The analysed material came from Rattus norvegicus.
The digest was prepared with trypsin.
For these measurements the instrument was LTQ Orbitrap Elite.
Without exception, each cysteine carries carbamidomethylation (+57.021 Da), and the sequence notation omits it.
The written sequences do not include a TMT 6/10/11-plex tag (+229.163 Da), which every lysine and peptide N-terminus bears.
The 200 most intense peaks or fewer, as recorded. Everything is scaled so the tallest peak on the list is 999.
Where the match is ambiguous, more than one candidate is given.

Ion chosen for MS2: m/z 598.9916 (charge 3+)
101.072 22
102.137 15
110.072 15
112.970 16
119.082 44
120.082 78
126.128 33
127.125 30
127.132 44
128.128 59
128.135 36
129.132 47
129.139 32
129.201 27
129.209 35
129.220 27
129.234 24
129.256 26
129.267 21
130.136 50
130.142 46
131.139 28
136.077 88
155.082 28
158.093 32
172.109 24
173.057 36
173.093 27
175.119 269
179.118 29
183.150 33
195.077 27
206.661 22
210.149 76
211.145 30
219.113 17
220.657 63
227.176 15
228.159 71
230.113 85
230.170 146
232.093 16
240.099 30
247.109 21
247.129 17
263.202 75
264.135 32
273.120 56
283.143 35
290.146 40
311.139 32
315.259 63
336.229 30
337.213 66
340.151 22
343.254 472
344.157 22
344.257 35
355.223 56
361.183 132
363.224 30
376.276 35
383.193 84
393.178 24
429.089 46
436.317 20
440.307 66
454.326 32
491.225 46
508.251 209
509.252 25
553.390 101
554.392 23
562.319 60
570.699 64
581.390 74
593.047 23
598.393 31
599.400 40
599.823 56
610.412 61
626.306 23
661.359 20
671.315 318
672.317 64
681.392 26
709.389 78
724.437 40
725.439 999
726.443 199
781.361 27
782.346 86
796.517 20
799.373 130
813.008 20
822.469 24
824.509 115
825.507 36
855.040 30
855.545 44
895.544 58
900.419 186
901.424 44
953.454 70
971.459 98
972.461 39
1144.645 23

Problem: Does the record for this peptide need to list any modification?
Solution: None to report.

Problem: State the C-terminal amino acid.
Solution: Arginine, written R.

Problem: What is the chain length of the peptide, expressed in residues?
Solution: A total of 14 residues.

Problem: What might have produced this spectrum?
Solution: LPIGDVATQYFADR (very high)

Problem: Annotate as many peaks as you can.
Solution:
725.44,b5+
343.25,b1+
671.32,y5+
175.12,y1+
508.25,y4+
726.44,b5+ isotope
900.42,y7+
230.17,whole tag
361.18,y3+
799.37,y6+
824.51,b6+
553.39,b3+
971.46,y8+
136.08,immonium Y
782.35,y6-NH3+
230.11,int(TQ)
383.19,int(PIGD)
120.08,immonium F
953.45,y8-H2O+
440.31,b2+
672.32,y5+ isotope
315.26,a1+
610.41,b4+
128.13,reporter
895.54,b7+
273.12,y2-NH3+
130.14,reporter
129.13,reporter
491.23,y4-NH3+
130.14,reporter
127.13,reporter
901.42,y7+ isotope
290.15,y2+
972.46,y8+ isotope
128.14,reporter
825.51,b6+ isotope
173.06,int(GD)
283.14,int(YF-CO)
344.26,b1+ isotope
126.13,reporter
183.15,int(PI-CO)
311.14,int(YF)
129.14,reporter
158.09,y1-NH3+
211.15,int(PI)
127.13,reporter
155.08,int(AT-H2O)
131.14,reporter
173.09,int(AT)
781.36,y6-H2O+
509.25,y4+ isotope
393.18,int(TQY)
554.39,b3+ isotope
101.07,immonium Q
344.16,y3-NH3+
796.52,a6+
219.11,int(FA)

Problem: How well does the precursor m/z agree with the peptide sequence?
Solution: The calculated m/z is 598.9911, so the error is +0.8 ppm.

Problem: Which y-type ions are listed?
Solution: y1, y2, y3, y4, y5, y6, y7 and y8.

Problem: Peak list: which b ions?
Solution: b1, b2, b3, b4, b5, b6 and b7.